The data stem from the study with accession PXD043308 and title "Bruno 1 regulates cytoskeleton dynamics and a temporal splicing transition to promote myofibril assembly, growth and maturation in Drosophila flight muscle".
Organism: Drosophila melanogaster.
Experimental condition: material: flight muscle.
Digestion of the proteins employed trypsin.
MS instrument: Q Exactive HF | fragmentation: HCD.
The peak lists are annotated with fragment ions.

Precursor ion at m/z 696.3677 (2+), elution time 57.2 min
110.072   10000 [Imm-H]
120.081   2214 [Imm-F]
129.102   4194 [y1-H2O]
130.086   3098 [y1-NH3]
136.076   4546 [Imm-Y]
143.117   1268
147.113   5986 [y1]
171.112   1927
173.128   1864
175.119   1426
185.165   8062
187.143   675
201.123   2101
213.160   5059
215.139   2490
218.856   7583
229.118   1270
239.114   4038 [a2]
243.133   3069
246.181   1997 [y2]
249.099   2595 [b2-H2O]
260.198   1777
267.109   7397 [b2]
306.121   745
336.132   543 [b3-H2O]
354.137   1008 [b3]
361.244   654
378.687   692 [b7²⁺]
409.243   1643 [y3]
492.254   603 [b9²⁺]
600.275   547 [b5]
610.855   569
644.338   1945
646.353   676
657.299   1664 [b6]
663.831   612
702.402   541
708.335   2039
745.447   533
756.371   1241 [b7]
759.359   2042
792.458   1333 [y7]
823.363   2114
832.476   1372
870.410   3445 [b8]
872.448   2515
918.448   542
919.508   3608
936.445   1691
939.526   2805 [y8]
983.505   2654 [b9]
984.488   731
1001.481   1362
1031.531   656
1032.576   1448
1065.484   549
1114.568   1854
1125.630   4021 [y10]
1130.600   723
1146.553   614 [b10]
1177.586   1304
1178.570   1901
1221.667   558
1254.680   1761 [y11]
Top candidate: HESVFGVNLYVK, high, 99%
Mods: none
Chemical formula: C65H98N16O18
Precursor mass error: -2.6 ppm
Intensity explained: 50%
Bonds covered: 11 of 11
Protein: Polyadenylate-binding protein (pAbp, P21187)
Species: Drosophila melanogaster
Likely interfering peptide: LVLELDGETVM(+15.99)R/2 at m/z 695.87, with y1 175.119, b2 213.160, y6 708.335, y7 823.363, y8 936.445, y9 1065.484, y10 1178.570